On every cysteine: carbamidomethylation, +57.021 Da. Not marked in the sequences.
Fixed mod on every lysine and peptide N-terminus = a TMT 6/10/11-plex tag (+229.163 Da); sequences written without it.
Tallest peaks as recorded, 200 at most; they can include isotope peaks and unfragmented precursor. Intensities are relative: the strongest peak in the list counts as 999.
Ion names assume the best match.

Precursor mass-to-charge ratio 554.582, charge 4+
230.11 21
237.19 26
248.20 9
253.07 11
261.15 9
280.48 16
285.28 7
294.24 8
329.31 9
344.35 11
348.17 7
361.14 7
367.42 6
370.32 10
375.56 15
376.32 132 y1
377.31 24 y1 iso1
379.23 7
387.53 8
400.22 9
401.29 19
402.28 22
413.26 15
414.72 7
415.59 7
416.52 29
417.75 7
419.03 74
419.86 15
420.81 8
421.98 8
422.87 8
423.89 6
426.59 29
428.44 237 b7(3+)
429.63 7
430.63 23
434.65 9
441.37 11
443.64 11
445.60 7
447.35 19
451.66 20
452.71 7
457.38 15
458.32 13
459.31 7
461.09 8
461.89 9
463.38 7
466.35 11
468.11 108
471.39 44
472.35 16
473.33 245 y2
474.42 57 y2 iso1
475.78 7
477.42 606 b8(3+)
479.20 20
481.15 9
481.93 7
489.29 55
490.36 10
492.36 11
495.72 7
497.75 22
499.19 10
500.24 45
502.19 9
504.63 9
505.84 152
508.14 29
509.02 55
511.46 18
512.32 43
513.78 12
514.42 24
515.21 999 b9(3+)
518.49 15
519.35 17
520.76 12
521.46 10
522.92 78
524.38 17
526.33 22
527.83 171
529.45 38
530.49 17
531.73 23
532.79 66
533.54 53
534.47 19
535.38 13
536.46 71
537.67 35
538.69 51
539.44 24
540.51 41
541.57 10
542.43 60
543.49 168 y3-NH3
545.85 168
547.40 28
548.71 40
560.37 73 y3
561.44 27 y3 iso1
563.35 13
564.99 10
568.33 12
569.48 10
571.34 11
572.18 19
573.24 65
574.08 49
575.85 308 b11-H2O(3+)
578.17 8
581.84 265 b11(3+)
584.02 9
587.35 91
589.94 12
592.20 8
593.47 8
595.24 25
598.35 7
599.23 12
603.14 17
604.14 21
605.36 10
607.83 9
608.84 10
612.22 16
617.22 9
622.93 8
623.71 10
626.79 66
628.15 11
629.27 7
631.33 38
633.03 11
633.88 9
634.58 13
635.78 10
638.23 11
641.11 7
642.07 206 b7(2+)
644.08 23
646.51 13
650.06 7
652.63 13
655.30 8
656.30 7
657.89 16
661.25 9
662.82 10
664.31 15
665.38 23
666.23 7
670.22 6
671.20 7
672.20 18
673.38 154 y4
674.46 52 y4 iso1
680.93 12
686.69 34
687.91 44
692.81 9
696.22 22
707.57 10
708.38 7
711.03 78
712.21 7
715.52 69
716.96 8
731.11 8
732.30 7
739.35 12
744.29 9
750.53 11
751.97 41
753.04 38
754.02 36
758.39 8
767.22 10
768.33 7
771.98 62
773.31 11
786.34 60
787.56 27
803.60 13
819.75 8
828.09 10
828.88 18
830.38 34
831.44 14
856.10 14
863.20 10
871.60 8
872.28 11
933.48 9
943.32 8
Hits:
  VSKEQDHFLISPK (99%)
Mods: only the fixed ones; Chemical formula: C93[13C]12H170N21[15N]3O27; Theoretical neutral mass: 2214.2981 Da; Neutral mass: 2214.299 Da; Order taken from the database: V1-H7

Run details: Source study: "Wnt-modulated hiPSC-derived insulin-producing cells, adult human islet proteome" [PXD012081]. The material is from Homo sapiens. Sample details: run type: fraction series; material: hiPSC-derived pancreatic endocrine cells and adult pancreatic islets (mixed in TMT pool); extract: basic pH reversed-phase peptide fraction. The digestion used trypsin. MS2 spectra: CID, acquired on Orbitrap Fusion. MS2 resolution: low (0.5 m/z tolerance).